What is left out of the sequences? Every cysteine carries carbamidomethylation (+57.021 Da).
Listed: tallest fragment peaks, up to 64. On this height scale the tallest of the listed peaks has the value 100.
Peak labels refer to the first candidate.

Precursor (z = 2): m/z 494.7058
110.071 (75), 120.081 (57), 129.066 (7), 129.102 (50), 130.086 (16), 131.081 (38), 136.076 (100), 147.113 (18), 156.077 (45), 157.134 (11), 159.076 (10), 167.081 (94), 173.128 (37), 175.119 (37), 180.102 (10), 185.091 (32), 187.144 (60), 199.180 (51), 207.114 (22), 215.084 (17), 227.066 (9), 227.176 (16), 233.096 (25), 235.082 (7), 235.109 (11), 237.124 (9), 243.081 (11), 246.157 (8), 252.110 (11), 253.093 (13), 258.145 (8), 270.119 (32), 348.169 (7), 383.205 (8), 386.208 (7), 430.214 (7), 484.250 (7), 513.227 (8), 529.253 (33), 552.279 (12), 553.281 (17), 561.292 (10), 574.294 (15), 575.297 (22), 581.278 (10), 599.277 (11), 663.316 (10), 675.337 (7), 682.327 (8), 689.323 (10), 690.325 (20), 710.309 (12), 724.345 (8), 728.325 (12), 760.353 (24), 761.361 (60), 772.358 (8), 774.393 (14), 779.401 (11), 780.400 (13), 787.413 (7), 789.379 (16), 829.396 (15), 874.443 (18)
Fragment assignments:
| m/z | ion |
|---|---|
| 156.077 | y1 +H |
| 270.119 | y2 +N |
| 383.205 | y3 +L |
| 484.250 | y4 +T |
| 599.277 | y5 +D |
| 728.325 | y6 +E |
| 252.110 | y2-H2O |
| 253.093 | y2-NH3 |
| 710.309 | y6-H2O |
| 243.081 | b2-H2O |
| 233.096 | a2 |
| 110.071 | Imm-H |
Peptide candidates:
1. EMEDTLNH (fairly high, 95%)
Modified residues: none | Molecular formula: C39H61N11O17S | Intensity explained: 19% | Bond coverage: 6 of 7 | Source protein: Insulin-like growth factor-binding protein 3 (IGFBP3, P17936) | Location: 216-223 | Measured neutral mass: 987.397 Da

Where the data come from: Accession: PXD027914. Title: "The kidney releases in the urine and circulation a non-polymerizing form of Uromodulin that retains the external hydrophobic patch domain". Species sampled: Homo sapiens. The sample: material: urine; method: Orbitrap Exploris 480, FAIMS 3 compensation voltages, 180 min gradient. The peptides result from digestion with trypsin. Peptide fragmentation: HCD.